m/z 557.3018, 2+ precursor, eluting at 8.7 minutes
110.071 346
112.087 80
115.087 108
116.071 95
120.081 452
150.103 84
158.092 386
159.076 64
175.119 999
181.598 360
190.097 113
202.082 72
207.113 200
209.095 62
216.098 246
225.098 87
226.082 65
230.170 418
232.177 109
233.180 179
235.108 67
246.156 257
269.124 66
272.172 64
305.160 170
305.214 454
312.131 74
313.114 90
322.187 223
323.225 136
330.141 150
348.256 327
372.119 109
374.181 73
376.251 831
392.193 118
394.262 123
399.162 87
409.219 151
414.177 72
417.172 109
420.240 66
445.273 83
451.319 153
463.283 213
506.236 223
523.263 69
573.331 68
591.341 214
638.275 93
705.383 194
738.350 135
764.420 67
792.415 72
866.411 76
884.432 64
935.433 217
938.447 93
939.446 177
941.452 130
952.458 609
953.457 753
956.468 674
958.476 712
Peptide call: [TMTpro]-ASQNSFR
Conf.: confident
PTMs: a TMTpro tag on the N-terminus | Formula: C41[13C]7H77N13[15N]2O15 | Calculated monoisotopic mass: 1112.5899 Da | Matched intensity: 44% | Cleavages seen: 6 of 6 | From protein: Fumarate hydratase, mitochondrial (Fh, P97807) | Order taken from the database: none
Assigned peaks: 175.119 y1 | 322.187 y2 | 409.219 y3 | 523.263 y4 | 738.350 y6 | 376.251 b1 | 463.283 b2 | 591.341 b3 | 705.383 b4 | 792.415 b5 | 158.092 y1-NH3 | 305.160 y2-NH3 | 392.193 y3-NH3 | 506.236 y4-NH3 | 445.273 b2-H2O | 573.331 b3-H2O | 348.256 a1 | 764.420 a5 | 312.131 int. SQN-H2O | 330.141 int. SQN | 417.172 int. SQNS | 112.087 immonium R-NH3 | 120.081 immonium F | 305.214 tag ion

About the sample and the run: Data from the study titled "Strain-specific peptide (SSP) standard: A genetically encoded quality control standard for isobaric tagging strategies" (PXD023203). Taxon: Mus musculus. Digest: trypsin. The peptide ions were fragmented by HCD; the mass spectrometer was Orbitrap Eclipse.